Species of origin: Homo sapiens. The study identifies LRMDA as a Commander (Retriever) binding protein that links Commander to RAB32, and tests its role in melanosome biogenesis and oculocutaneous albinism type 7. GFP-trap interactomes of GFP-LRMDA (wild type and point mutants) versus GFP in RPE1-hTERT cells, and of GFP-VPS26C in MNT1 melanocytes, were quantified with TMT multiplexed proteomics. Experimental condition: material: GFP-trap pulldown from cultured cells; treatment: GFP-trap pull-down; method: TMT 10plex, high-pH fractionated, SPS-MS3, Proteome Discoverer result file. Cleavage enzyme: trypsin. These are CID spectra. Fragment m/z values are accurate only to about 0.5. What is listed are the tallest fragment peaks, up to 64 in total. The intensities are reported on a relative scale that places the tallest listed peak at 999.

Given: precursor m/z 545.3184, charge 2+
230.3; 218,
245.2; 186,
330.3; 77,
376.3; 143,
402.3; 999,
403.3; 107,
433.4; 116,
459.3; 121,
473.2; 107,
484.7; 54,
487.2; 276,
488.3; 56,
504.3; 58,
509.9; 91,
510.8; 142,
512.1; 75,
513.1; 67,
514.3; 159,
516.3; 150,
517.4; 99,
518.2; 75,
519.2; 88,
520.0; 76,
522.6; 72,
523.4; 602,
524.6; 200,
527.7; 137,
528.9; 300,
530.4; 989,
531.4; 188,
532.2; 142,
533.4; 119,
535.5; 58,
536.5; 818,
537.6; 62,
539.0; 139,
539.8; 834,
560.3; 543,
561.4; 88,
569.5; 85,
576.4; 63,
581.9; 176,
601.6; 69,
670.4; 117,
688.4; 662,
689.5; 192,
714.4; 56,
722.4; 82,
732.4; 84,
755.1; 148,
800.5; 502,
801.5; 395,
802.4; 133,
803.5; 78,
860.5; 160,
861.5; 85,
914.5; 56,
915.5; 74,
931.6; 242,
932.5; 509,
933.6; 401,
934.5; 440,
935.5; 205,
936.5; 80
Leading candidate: [+229.1629]-GDGTPGK[+229.1629] - high
Molecular formula: C41[13C]8H82N10[15N]2O15; Precursor mass error: -0.8 ppm; Matched intensity: 37%; Cleavages seen: 5 of 6; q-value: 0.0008; Neutral mass: 1088.622 Da
Peak identities: y1 (376.3); b2 (402.3); b2 isotope (403.3); y2 (433.4); b3 (459.3); y3 (530.4); y3 isotope (531.4); parent-H2O++ (536.5); b4 (560.3); b4 isotope (561.4); y5-H2O (670.4); y5 (688.4); y5 isotope (689.5); b6 (714.4)